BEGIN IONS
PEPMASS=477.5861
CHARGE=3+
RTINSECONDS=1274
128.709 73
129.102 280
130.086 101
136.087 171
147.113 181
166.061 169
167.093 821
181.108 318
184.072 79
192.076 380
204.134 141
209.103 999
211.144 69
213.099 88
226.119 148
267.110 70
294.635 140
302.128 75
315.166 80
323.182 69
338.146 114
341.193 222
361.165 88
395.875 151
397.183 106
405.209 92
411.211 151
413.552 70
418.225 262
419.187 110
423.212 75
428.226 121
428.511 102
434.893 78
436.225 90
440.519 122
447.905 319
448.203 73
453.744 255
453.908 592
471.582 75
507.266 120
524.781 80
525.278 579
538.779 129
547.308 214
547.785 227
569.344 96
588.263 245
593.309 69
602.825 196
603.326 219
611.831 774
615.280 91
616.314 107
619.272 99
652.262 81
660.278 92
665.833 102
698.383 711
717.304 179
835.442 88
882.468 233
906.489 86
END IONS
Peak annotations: y(1) 147.113; y(2) 341.193; y(3) 428.226; y(4) 525.278; y(9)^2 547.308; y(10)^2 611.831; y(11)^3 453.908; b(2) 209.103; b(3) 338.146; b(4)^2 226.119; b(8)^2 453.744; y(1)-H2O 129.102; y(1)-NH3 130.086; y(2)-H2O 323.182; y(4)-H2O 507.266; y(10)-H2O^2 602.825; a(2) 181.108; precursor-H2O^3 471.582; y(10)-H2O^2 M+1 603.326
Match: AHELIRADPSH[Carbamidomethyl]K, fair, 75%; alternatively other, speculative, 25%

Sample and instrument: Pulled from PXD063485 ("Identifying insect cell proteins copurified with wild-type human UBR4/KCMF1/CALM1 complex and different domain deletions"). In terms of species, the sample is from Trichoplusia ni. Experimental condition: strain: High Five cells; material: purified recombinant human UBR4/KCMF1/CALM1 complex with copurified insect proteins; extract: HisTrap affinity and size-exclusion purification. Protein cleavage by trypsin. Acquired on Orbitrap Exploris 480 with HCD.